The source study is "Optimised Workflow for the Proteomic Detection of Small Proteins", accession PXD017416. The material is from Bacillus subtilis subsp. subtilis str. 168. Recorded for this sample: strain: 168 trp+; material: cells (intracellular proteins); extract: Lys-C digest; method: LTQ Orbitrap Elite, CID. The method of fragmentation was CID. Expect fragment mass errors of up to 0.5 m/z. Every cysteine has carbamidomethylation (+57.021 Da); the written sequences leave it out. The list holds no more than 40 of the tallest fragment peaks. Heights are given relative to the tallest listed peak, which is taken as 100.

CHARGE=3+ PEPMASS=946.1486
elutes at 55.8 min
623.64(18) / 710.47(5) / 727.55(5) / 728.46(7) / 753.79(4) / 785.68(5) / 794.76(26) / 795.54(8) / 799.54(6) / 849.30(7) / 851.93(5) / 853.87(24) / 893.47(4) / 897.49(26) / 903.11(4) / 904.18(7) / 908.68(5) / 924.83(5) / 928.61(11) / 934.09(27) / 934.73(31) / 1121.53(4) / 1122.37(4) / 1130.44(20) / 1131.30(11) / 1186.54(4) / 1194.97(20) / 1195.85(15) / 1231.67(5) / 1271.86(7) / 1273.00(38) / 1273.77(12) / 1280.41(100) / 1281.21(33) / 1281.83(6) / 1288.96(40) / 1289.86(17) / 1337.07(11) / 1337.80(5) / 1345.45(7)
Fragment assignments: y13^2 = 794.76, y14^2 = 851.93, y15^2 = 908.68, y19^2 = 1130.44, y20^2 = 1194.97, y22^2 = 1273.00, b22^2 = 1288.96
Putative peptide: QYGVESQEVLNQVDRLN[+0.9840]RMISDLK picked at isotope +1
Confidence: 0.40
Not ruled out: QYGVESQ[+0.9840]EVLN[+0.9840]QVDRLNRMISDLK - 0.10; QYGVESQ[+0.9840]EVLNQVDRLN[+0.9840]RMISDLK - 0.10; QYGVESQ[+0.9840]EVLNQ[+0.9840]VDRLNRMISDLK - 0.10; none of these - 0.30
Observed mass: 2835.424 Da (M+1 peak)